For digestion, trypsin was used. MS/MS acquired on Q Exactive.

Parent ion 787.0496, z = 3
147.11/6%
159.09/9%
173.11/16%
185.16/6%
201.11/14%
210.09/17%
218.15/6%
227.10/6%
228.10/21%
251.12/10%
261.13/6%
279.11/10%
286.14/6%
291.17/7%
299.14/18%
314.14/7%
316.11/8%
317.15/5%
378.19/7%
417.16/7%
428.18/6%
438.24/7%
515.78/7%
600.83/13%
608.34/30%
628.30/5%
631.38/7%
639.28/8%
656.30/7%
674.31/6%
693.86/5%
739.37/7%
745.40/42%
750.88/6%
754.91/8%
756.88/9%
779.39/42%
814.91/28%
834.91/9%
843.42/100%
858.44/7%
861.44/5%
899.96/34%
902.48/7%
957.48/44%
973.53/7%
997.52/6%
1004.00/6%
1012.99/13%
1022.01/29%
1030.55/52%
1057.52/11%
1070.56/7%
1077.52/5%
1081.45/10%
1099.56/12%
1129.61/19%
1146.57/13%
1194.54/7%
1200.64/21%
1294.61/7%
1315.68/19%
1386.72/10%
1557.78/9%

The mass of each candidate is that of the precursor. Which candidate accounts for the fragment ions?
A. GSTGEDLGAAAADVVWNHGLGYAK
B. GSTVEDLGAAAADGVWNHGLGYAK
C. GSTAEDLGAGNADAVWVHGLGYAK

C: GSTAEDLGAGNADAVWVHGLGYAK. In terms of matched b and y ions, the counts are 7 for A, 6 for B and 24 for C.

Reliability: 0.99
Peaks accounted for: y1 (147.11) | imm(W) (159.09) | y2 (218.15) | b3-H2O (228.10) | DLG internal (286.14) | b4-H2O (299.14) | AED internal (316.11) | b4 (317.15) | TAED internal (417.16) | b5-H2O (428.18) | y4 (438.24) | y9 2+ (515.78) | y11 2+ (600.83) | y6 (608.34) | b7 (674.31) | y13 2+ (693.86) | y7 (745.40) | y14 2+ (750.88) | y15 2+ (779.39) | y16 2+ (814.91) | y17-NH3 2+ (834.91) | y17 2+ (843.42) | y18 2+ (899.96) | y19 2+ (957.48) | y20-H2O 2+ (1012.99) | y20 2+ (1022.01) | y9 (1030.55) | y21 2+ (1057.52) | y10 (1129.61) | y11 (1200.64) | y12 (1315.68) | y13 (1386.72) | y15 (1557.78)